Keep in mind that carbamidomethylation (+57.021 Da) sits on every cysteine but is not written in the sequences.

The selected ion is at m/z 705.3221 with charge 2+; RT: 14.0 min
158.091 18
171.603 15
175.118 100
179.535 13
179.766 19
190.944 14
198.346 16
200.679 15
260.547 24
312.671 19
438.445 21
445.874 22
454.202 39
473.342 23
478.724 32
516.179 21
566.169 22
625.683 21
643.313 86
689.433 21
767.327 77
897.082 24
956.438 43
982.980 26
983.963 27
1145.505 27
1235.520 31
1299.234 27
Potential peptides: {"(-17.03)-QRGEPSEPQQDR": "very likely, 90%"}
Modified residues: cyclisation to pyroglutamate on the N-terminus
Monoisotopic mass: 1408.6331 Da
Backbone bonds with an ion: 3 of 11
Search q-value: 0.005
Protein: Clathrin coat assembly protein AP180B (YAP1802, P53309)
Organism: Saccharomyces cerevisiae
Precursor neutral mass: 1408.630 Da
Stretches of unproven order: Q1-E4, P5-E7, P8-D11
Peak assignments: 175.118: y1, 643.313: y5, 767.327: b7, 956.438: y8, 454.202: b4, 478.724: y8^2+, 1235.520: b11, 158.091: y1-17

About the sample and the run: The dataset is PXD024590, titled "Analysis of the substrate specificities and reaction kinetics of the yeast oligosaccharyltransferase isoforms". The specimen is from Saccharomyces cerevisiae. Conditions of this sample: strain: BY4742 derivative; material: purified oligosaccharyltransferase complex; genotype: OST3 complex only (ost6 deletion, OST3 overexpression, OST4-1D4 tag); extract: tryptic peptides, EndoH deglycosylated. The digest was prepared with trypsin. MS/MS on Q Exactive, fragmentation by HCD.